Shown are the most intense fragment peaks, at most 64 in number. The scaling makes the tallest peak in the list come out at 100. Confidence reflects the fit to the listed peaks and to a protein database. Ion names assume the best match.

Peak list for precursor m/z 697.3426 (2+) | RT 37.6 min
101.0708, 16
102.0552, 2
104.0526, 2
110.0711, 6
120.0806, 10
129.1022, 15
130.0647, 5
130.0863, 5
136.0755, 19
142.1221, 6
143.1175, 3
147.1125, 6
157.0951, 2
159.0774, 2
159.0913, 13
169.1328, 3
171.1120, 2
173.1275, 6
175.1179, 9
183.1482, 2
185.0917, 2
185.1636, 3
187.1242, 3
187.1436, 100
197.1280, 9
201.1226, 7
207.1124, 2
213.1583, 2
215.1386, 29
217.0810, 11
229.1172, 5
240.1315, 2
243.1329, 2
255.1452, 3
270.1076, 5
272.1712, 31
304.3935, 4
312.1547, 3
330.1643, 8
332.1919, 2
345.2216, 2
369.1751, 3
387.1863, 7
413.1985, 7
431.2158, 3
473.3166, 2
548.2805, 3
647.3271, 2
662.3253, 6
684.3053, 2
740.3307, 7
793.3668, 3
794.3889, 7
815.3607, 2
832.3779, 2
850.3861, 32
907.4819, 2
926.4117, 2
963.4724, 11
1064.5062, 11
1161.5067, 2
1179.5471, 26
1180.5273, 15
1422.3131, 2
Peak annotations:
* 102.06 = E immonium
* 104.05 = M immonium
* 120.08 = F immonium
* 143.12 = int. LG-CO
* 171.11 = int. LG
* 175.12 = y1
* 187.14 = a2
* 197.13 = b2-H2O
* 201.12 = int. ID-CO
* 215.14 = b2
* 217.08 = int. DT
* 229.12 = int. ID
* 255.15 = y2-NH3
* 272.17 = y2
* 312.15 = b3-H2O
* 330.16 = b3
* 387.19 = int. DTLG
* 413.20 = b4-H2O
* 431.22 = b4
* 548.28 = y4
* 662.33 = y5
* 793.37 = y6
* 832.38 = y7-H2O
* 850.39 = y7
* 963.47 = y8
* 1064.51 = y9
* 1179.55 = y10
Rank 1: TIDTLGMNFEPR
Assignment confidence: very strong, 99%
Modifications: none
Calculated monoisotopic mass: 1392.6708 Da
Intensity explained: 65%
Backbone bonds with an ion: 9 of 11
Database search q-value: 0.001
Source protein: Uncharacterized protein (PCOR1329_LOCUS2892, A0ABN9PH11)
Neutral mass: 1392.671 Da
Stretches of unproven order: T1-I2, F9-E10

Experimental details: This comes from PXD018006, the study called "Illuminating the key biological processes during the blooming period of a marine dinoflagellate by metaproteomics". The sample analysed here came from Prorocentrum donghaiense. The sample: material: cells (field phytoplankton); setting: coastal sea, dinoflagellate bloom area; extract: tryptic peptides, high-pH reversed-phase fraction. enzyme=trypsin. The measurements used Q Exactive HF as the mass spectrometer and HCD for fragmentation.